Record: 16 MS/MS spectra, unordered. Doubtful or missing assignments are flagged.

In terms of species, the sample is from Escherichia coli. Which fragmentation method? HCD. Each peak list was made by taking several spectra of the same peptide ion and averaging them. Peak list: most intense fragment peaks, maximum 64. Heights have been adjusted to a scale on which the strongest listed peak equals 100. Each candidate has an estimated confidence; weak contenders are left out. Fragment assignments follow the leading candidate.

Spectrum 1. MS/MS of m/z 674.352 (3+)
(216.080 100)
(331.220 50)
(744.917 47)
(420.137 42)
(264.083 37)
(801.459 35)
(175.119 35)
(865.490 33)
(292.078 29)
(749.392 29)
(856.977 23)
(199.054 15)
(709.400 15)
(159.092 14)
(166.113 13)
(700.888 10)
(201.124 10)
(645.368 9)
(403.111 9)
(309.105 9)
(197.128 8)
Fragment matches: y1 +R (175.12); y2 +R (331.22); y2(2+) (166.11); y11(2+) (645.37); y12(2+) +Q (709.40); y13(2+) +A (744.92); y14(2+) +L (801.46); y15(2+) +Q (865.49); b2 +C[Carbamidomethyl]M (292.08); b3 +Q (420.14); y12-NH3(2+) (700.89); y15-NH3(2+) (856.98); b3-NH3 (403.11); a2 (264.08)
Proposed peptide: C[Carbamidomethyl]MQLAQQFGITALLDRR
Confidence: strong, 90%

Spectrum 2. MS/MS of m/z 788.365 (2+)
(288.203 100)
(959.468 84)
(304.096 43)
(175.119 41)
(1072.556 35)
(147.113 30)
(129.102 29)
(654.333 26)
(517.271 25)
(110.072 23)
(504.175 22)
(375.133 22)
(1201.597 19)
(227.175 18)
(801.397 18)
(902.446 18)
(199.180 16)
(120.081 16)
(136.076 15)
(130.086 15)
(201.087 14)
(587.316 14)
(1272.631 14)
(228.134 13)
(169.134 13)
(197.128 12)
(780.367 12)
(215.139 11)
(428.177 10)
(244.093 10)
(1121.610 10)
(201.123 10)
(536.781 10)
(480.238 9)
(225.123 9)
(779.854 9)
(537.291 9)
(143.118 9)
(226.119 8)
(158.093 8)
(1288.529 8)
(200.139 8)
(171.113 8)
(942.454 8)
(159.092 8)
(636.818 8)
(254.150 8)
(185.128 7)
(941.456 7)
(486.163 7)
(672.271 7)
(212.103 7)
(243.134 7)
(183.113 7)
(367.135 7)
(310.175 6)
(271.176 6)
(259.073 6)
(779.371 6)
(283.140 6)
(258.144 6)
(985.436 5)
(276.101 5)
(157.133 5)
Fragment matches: y1 +R (175.12); y2 +L (288.20); y5 +GGD (517.27); y6 +H (654.33); y7 +F (801.40); y8 +T (902.45); y9 +G (959.47); y9(2+) (480.24); y10 +I (1072.56); y10(2+) (536.78); y11 +E (1201.60); y12 +A (1272.63); y12(2+) (636.82); b3 +DGM (304.10); b4 +A (375.13); b5 +E (504.18); b13 (1288.53); y1-NH3 (158.09); y2-NH3 (271.18); y9-H2O (941.46); b5-H2O (486.16); a3 (276.10); p-NH3(2+) (779.85); internal IG-CO (143.12); internal IG (171.11); internal AE (201.09); internal EI-CO (215.14); internal EI-H2O (225.12); internal EI (243.13); internal HGGD (367.14); H immonium (110.07); F immonium (120.08); y10(2+) 13C (537.29); p-NH3(2+) 13C (780.37); y9-H2O 13C (942.45)
Proposed peptide: DGMAEIGTFHGGDLR
Confidence: very strong, 99%

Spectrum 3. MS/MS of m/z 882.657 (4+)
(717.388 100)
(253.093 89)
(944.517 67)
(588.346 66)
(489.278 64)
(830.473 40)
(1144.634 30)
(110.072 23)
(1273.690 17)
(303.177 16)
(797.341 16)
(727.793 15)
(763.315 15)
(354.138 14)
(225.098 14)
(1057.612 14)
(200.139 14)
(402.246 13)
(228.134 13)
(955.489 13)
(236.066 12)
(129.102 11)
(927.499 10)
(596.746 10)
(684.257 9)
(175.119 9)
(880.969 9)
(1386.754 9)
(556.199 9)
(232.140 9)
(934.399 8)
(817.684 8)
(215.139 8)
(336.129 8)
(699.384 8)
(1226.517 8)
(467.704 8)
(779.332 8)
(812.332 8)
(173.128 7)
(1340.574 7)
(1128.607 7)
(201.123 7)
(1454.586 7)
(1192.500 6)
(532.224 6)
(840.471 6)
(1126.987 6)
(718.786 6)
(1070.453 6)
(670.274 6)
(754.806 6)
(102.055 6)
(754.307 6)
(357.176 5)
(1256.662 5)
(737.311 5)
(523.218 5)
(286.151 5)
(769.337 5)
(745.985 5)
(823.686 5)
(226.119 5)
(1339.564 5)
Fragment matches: y1 +R (175.12); y2 +G (232.14); y3 +A (303.18); y4 +V (402.25); y5 +S (489.28); y6 +V (588.35); y7 +E (717.39); y8 +I (830.47); y9 +N (944.52); y11 +SL (1144.63); y13 +LE (1386.75); b2 +DH (253.09); b3 +T (354.14); b5 +SD (556.20); b6 +Q (684.26); b7 +L (797.34); b8 +H (934.40); b8(2+) (467.70); b9(2+) +E (532.22); b10(2+) +E (596.75); b11 +F (1339.56); b11(2+) (670.27); b12 +D (1454.59); b12(2+) (727.79); b13(2+) +A (763.32); y3-NH3 (286.15); y7-H2O (699.38); b3-H2O (336.13); b7-H2O (779.33); b9-H2O(2+) (523.22); b12-H2O(2+) (718.79); b13-H2O(2+) (754.31); b13-NH3(2+) (754.81); b23-H2O(2+) (1340.57); a2 (225.10); a7 (769.34); internal SL-CO (173.13); internal AK (200.14); internal SL (201.12); internal LN (228.13); internal DQL (357.18); E immonium (102.06); H immonium (110.07)
Proposed peptide: DHTSDQLHEEFDAKDN[Deamidated]Q[Deamidated]ELESLNIEVSVAGR
Confidence: very strong, 98%

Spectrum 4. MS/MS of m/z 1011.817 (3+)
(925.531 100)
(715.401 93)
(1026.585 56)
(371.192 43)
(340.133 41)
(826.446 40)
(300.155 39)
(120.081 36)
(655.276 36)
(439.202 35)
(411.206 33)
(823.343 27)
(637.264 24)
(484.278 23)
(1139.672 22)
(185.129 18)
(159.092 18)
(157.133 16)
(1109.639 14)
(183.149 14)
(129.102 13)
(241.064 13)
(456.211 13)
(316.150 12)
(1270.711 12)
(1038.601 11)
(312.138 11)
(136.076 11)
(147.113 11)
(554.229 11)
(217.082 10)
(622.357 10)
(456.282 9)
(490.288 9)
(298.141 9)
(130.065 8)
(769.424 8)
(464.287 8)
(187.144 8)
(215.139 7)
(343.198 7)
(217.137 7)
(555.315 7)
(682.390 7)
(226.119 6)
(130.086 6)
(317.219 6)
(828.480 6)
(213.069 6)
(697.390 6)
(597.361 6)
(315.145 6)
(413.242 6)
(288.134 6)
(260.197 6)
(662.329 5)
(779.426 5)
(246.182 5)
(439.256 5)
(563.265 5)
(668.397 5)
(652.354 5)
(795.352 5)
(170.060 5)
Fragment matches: y1 +K (147.11); y2 +L (260.20); y4 +TE (490.29); y7 +PGA (715.40); y8 +L (828.48); y9 +P (925.53); y10 +T (1026.59); y11 +I (1139.67); b2 +C[Pyro-carbamidomethyl]P (241.06); b3 +V (340.13); b4 +V (439.20); b5 +D (554.23); b6 +T (655.28); y1-H2O (129.10); y1-NH3 (130.09); y7-H2O (697.39); b6-H2O (637.26); b7-H2O (823.34); a2 (213.07); a3 (312.14); a4 (411.21); internal IT-CO (187.14); internal IT (215.14); internal DT (217.08); internal PGA (226.12); internal TW (288.13); internal VDT-H2O (298.14); internal WQ (315.15); internal VDT (316.15); internal PGATE (456.21); F immonium (120.08); W immonium (159.09)
Proposed peptide: C[Pyro-carbamidomethyl]PVVDTWWQTETGGFM[Oxidation]ITPLPGATELK
Confidence: strong, 85%
Alternative assignments: C[Pyro-carbamidomethyl]PVVDTWW[Oxidation]QTETGGFMITPLPGATELK (very weak, 10%)

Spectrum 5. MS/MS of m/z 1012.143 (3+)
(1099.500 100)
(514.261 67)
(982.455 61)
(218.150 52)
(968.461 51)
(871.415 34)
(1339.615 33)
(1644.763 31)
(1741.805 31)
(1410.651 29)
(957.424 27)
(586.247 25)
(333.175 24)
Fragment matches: y2 +AK (218.15); y3 +D (333.18); y9 (982.46); y12 +IED (1339.62); y13 +A (1410.65); y15 +PH (1644.76); y16 +P (1741.81); y16(2+) (871.42); y18(2+) +PP (968.46); b6 (586.25); b9 +KQD (957.42); b11 +AA (1099.50)
Proposed peptide: DDQGGLKQDAAPPPPHAIEDGYRGTDDAK
Confidence: strong, 90%

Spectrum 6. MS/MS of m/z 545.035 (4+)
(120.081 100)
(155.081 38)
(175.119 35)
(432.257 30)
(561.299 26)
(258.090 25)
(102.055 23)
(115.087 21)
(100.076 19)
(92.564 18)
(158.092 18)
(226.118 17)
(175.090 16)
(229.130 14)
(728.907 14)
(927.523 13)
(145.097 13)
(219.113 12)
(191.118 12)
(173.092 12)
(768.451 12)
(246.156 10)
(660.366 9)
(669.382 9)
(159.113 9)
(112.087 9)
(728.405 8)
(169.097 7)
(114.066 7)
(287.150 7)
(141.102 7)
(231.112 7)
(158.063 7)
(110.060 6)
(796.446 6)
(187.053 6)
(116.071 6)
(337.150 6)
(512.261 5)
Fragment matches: y1 +R (175.12); y2 +A (246.16); y4 +SV (432.26); y5 +E (561.30); y6 +V (660.37); y9 +PAV (927.52); y13(2+) (728.41); b2 +AT (173.09); y1-NH3 (158.09); y2-NH3 (229.13); b2-H2O (155.08); b3-H2O (258.09); a2 (145.10); internal PA-CO (141.10); internal PA (169.10); internal FA-CO (191.12); internal FA (219.11); internal PQ (226.12); E immonium (102.06); R-NH3 immonium (112.09); F immonium (120.08); y13(2+) 13C (728.91)
Proposed peptide: ATCVFAEPQFRPAVVESVAR
Confidence: strong, 90%

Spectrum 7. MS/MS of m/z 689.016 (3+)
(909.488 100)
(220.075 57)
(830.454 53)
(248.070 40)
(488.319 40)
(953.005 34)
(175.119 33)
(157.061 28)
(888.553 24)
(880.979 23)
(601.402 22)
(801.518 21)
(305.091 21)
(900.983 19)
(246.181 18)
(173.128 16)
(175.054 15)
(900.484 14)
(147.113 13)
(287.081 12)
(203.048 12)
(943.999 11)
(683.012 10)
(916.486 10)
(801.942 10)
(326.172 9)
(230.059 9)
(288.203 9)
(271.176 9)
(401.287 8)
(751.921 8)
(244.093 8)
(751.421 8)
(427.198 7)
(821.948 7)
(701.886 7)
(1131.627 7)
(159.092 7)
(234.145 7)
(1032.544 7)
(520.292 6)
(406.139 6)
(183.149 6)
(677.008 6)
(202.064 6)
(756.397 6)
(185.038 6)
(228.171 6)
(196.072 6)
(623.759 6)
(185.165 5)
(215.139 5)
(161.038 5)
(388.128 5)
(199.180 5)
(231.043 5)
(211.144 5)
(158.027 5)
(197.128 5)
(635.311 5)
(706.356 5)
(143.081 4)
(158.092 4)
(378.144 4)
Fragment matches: y1 +R (175.12); y2 +L (288.20); y3 +I (401.29); y4 +S (488.32); y5 +L (601.40); y7 +LS (801.52); y8 +S (888.55); y10 +NE (1131.63); y12(2+) +RD (701.89); y13(2+) +V (751.42); y14(2+) +T (801.94); y15(2+) +G (830.45); y16(2+) +T (880.98); y17(2+) +G (909.49); y18(2+) +S (953.01); b2 +C[Carbamidomethyl]S (248.07); b3 +G (305.09); b4 +T (406.14); y1-NH3 (158.09); y2-NH3 (271.18); y15-NH3(2+) (821.95); y17-H2O(2+) (900.48); y17-NH3(2+) (900.98); y18-H2O(2+) (944.00); b2-H2O (230.06); b3-H2O (287.08); b4-H2O (388.13); b12-H2O(2+) (623.76); a2 (220.08); a4 (378.14); p-H2O(3+) (683.01); internal NE (244.09); y13(2+) 13C (751.92)
Proposed peptide: C[Carbamidomethyl]SGTGTVRDNESLSLSILR
Confidence: very strong, 99%

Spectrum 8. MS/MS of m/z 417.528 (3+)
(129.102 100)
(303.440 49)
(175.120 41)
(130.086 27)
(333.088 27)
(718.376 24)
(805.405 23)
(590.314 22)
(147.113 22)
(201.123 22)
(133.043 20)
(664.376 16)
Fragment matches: y1 +K (147.11); y5 (590.31); y7 +GA (718.38); y8 +S (805.41); b3 +C[Carbamidomethyl]GD (333.09); y1-H2O (129.10); y1-NH3 (130.09); a1 (133.04); internal IS (201.12)
Proposed peptide: C[Carbamidomethyl]GDISGADAKEK
Confidence: strong, 90%

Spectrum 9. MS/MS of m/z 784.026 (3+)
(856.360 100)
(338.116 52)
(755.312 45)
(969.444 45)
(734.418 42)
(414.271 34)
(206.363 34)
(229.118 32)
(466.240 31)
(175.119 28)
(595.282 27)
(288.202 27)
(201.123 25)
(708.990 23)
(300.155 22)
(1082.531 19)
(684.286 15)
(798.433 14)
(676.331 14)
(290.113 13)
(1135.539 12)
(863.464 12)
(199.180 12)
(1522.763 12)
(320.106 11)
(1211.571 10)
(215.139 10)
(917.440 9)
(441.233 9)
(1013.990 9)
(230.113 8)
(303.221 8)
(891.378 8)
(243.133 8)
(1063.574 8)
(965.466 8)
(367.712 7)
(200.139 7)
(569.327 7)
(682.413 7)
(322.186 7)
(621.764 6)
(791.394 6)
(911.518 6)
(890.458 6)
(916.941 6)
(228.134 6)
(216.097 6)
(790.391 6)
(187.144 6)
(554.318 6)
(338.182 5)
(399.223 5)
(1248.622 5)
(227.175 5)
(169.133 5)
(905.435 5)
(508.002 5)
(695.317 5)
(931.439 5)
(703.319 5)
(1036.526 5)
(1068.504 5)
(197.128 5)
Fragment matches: y1 +R (175.12); y2 +L (288.20); y6 (734.42); y6(2+) (367.71); y7 +E (863.46); y9 +SL (1063.57); b2 +DL (229.12); b3 +A (300.16); b4 +V (399.22); a2 (201.12); internal GSA (216.10)
Proposed peptide: DLAVSSGSAC[Carbamidomethyl]TS[Phospho]ASLEPSYVLR
Confidence: very weak, 25%
Alternative assignments: DLAVSSGS[Phospho]AC[Carbamidomethyl]TSASLEPSYVLR (very weak, 15%); DLAVSSGSAC[Carbamidomethyl]T[Phospho]SASLEPSYVLR (very weak, 15%); DLAVS[Phospho]SGSAC[Carbamidomethyl]TSASLEPSYVLR (very weak, 15%)

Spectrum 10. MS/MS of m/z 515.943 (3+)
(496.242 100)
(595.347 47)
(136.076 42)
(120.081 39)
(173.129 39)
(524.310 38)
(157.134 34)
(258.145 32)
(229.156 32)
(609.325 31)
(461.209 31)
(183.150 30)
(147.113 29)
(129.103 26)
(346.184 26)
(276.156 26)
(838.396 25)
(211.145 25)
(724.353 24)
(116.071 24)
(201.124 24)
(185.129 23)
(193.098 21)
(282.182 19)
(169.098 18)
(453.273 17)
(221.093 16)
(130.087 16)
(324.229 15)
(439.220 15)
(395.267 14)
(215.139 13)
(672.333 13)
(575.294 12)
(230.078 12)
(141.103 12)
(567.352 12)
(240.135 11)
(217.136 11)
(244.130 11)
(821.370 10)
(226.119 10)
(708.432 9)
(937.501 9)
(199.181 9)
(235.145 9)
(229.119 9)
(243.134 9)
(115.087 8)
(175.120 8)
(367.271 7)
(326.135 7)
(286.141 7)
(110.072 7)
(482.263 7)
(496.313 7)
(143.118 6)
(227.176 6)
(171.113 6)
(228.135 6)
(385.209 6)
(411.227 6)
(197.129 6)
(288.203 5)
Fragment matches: y1 +K (147.11); y2 +E (276.16); y3 +Y (439.22); y4 +G (496.24); y5 +L (609.33); y6 +D (724.35); y7 +N (838.40); b2 +AP (169.10); b3 +I (282.18); b4 +L (395.27); b5 +E (524.31); b6 +A (595.35); b7 +L (708.43); b9 +ND (937.50); y1-H2O (129.10); y1-NH3 (130.09); y2-H2O (258.15); y7-NH3 (821.37); a2 (141.10); a4 (367.27); a5 (496.31); a6 (567.35); internal LG-CO (143.12); internal AL-CO (157.13); internal LG (171.11); internal PI-CO (183.15); internal AL (185.13); internal GY-CO (193.10); internal IL-CO (199.18); internal DL-CO (201.12); internal PI (211.15); internal LE-CO (215.14); internal GY (221.09); internal IL (227.18); internal LN (228.14); internal DL (229.12); internal ND (230.08); internal LE (243.13); internal DLG (286.14); internal PIL (324.23); internal PILE (453.27); Y immonium (136.08)
Proposed peptide: APILEALNDLGYEK
Confidence: very strong, 99%

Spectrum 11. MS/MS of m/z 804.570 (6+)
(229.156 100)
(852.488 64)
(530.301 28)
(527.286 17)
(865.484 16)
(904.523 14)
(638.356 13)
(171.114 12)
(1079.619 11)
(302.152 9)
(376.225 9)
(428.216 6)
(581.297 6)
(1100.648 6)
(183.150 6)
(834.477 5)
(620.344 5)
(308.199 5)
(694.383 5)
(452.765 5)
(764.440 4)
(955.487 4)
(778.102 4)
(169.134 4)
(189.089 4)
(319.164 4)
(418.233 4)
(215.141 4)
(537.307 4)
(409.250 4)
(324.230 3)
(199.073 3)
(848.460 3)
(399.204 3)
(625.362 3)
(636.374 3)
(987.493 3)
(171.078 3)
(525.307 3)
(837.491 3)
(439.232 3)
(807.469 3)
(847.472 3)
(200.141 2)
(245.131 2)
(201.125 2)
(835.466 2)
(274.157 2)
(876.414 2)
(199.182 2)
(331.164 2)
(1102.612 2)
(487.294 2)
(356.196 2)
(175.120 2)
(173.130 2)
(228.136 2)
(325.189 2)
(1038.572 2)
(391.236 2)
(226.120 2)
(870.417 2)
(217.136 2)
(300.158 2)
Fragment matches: y3 +GDK (319.16); y4 +V (418.23); y5 +Y (581.30); y6 +I (694.38); y7 +L (807.47); y8 +P (904.52); y8(2+) (452.77); y10 +PV (1100.65); b2 +AV (171.11); b3 +E (300.16)
Proposed peptide: AVESEGGQLLITADHGNAEQMRDPATGQAHTAHTNLPVPLIYVGDK
Confidence: weak, 60%

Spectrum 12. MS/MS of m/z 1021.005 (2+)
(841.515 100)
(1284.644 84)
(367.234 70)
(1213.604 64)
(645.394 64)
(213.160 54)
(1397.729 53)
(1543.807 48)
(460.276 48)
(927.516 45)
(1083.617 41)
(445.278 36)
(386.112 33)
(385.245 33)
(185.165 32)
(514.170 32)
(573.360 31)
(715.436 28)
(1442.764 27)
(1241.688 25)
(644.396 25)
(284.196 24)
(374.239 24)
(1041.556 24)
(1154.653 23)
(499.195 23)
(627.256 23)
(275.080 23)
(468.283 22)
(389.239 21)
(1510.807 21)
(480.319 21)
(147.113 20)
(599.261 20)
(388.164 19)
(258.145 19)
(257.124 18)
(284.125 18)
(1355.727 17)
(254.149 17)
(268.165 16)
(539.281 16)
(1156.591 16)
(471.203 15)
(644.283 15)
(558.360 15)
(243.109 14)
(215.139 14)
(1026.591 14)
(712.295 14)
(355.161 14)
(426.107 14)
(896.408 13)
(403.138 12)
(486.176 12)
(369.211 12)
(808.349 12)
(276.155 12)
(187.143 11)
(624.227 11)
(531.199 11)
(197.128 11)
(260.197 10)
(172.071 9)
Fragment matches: y1 +K (147.11); y2 +E (276.16); y3 +L (389.24); y4 +A (460.28); y5 +L (573.36); y6 +A (644.40); y7 +A (715.44); y9 +PD (927.52); y10 +N (1041.56); y11 +D (1156.59); y12 +G (1213.60); y13 +A (1284.64); y14 +I (1397.73); y15 +I (1510.81); b5 (531.20); b6 +I (644.28); y2-H2O (258.15); b5-NH3 (514.17); b6-NH3 (627.26); internal PDA (284.13); internal PDAA (355.16); internal PDAALA (539.28)
Proposed peptide: AQNGC[Carbamidomethyl]IIAGDNPDAALALEK
Confidence: very strong, 99%

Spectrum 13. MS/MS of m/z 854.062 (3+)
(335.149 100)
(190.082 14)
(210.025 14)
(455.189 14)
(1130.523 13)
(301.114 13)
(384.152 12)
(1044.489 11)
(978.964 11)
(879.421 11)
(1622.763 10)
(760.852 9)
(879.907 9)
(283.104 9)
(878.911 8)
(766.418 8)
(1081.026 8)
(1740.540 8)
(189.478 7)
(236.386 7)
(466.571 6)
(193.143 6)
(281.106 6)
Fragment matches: y2 +C[Carbamidomethyl]R (335.15); y12(2+) (760.85); y14(2+) +HV (878.91); y16(2+) +SI (978.96); y17(2+) +M (1044.49); y19(2+) +TA (1130.52); b3 +DGQ (301.11); y4-NH3(2+) (281.11); b3-H2O (283.10); b4-H2O (384.15); b5-H2O (455.19); y14(2+) 13C (879.42)
Proposed peptide: DGQTAMSIHVMQGERELVQDC[Carbamidomethyl]R
Confidence: strong, 90%

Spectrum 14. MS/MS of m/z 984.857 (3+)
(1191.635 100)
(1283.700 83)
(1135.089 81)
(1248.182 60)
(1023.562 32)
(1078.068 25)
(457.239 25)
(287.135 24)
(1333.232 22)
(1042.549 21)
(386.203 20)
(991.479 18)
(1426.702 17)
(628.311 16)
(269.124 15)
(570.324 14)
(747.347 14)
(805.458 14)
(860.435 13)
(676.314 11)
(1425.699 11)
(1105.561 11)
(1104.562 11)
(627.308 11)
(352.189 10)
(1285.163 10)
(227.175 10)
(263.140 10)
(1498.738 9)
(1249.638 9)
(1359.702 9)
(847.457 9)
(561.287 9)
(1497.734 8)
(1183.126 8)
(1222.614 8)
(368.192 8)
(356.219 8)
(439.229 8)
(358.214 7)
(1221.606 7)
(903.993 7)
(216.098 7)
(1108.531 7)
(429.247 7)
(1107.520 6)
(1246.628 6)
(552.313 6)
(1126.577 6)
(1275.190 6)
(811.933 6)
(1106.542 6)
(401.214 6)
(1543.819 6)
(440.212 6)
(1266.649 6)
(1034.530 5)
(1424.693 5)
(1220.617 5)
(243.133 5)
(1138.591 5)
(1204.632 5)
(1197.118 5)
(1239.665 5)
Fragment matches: y7 (805.46); y9 +AF (1023.56); y10 +D (1138.59); y11 +Q (1266.65); y14(2+) +SRL (811.93); y15(2+) +A (847.46); y16(2+) +I (903.99); y18(2+) +NY (1042.55); y19(2+) +A (1078.07); b3 +ASQ (287.14); b4 +V (386.20); b5 +A (457.24); b6 +I (570.32); y10-NH3(2+) (561.29); y20-H2O(2+) (1126.58); y21-H2O(2+) (1183.13); y22-H2O(2+) (1239.67); y23-H2O(2+) (1275.19); b3-H2O (269.12); b4-H2O (368.19); b5-H2O (439.23); b5-NH3 (440.21); b6-H2O (552.31); a4 (358.21); a5 (429.25)
Proposed peptide: ASQVAILN[Deamidated]ANYIASRLQDAFPVLYTGR
Confidence: very strong, 99%

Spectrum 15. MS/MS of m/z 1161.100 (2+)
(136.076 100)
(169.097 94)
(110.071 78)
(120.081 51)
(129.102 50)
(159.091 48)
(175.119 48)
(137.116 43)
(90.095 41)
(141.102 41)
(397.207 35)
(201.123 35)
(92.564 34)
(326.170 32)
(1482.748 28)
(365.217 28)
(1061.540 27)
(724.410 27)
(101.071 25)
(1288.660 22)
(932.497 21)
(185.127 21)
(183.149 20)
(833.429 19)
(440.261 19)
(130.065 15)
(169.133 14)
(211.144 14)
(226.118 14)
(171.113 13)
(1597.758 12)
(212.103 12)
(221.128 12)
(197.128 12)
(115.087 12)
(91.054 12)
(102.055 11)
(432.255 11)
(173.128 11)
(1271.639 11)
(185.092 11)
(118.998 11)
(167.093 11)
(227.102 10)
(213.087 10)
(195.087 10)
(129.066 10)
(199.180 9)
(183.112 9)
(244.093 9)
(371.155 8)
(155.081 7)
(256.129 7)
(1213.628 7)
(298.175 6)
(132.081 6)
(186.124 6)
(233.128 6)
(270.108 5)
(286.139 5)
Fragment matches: y1 +R (175.12); y4 +GTV (432.26); y8 (833.43); y9 +V (932.50); y10 +E (1061.54); y12 +QV (1288.66); y14 +GH (1482.75); y15 +D (1597.76); b3 +DLP (326.17); b4 +A (397.21); y12-NH3 (1271.64); a2 (201.12); a3 (298.18); internal LDG (286.14); Q immonium (101.07); E immonium (102.06); H immonium (110.07)
Proposed peptide: DLPAITLDGHQVEVCANIGTVR
Confidence: strong, 90%

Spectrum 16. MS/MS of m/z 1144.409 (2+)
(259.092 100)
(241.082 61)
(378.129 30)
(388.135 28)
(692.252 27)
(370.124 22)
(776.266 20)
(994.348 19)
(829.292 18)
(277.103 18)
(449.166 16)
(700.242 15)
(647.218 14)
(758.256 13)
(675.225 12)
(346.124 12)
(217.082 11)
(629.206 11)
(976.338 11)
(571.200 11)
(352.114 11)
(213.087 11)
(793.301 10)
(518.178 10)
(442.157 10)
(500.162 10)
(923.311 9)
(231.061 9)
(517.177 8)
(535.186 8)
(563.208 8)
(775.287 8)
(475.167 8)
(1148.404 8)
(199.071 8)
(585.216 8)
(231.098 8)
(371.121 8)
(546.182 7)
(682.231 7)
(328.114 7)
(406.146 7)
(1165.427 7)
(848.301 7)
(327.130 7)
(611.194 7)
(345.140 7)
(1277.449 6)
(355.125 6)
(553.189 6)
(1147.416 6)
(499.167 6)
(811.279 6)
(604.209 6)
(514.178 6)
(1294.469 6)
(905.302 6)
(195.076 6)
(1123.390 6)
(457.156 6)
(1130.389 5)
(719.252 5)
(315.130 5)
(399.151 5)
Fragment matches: y2 +EE (277.10); y3 +E (406.15); y4 +E (535.19); y8 (923.31); y9 +A (994.35); y10 +E (1123.39); b2 +DD (231.06); b3 +F (378.13); b4 +A (449.17); b5 +N (563.21); b6 +E (692.25); b7 +T (793.30); b11 (1165.43); b12 +E (1294.47); y2-H2O (259.09); y3-H2O (388.14); y4-H2O (517.18); y8-H2O (905.30); y9-H2O (976.34); b5-NH3 (546.18); b6-NH3 (675.23); b7-H2O (775.29); b7-NH3 (776.27); b11-H2O (1147.42); b11-NH3 (1148.40); b12-NH3 (1277.45); internal SE-H2O (199.07); internal ET-H2O (213.09); internal SE (217.08); internal ET (231.10); internal ANE (315.13); internal NET-H2O (327.13); internal SEE-H2O (328.11); internal NET (345.14); internal SEE (346.12); internal SEEE (475.17)
Proposed peptide: DDFANETADDAEAGDSEEEEE
Confidence: very strong, 99%